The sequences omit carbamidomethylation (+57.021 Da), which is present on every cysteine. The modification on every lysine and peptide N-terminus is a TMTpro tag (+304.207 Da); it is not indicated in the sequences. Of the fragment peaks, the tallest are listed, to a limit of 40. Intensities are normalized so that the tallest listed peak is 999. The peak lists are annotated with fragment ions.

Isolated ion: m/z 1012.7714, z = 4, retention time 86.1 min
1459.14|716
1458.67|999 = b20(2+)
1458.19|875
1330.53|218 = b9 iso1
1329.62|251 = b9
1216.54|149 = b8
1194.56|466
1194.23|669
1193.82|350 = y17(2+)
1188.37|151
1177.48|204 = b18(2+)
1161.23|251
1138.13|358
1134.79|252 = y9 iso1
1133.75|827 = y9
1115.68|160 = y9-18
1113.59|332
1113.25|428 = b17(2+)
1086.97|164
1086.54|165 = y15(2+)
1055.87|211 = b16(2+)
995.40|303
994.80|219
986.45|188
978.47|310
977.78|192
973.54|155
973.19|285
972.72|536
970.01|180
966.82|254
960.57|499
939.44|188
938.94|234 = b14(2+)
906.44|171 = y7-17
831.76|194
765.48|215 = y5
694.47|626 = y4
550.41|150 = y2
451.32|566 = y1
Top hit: NYFGDGEELGM(ox)ELTYANEEKPLGTAGSVK [probable]
Modifications: oxidation on M11
Matched intensity: 45%
Cleavages seen: 12 of 28
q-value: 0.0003
Neutral mass: 4047.056 Da

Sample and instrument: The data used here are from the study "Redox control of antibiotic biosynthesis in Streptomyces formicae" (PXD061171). The sample originates from Streptomyces formicae. Recorded for this sample: material: whole-cell biomass; medium: SFM agar; time: 5 days growth. The proteins had been digested by trypsin. MS/MS on Orbitrap Eclipse, fragmentation by CID. Low-resolution MS/MS; allow 0.5 m/z on fragment masses.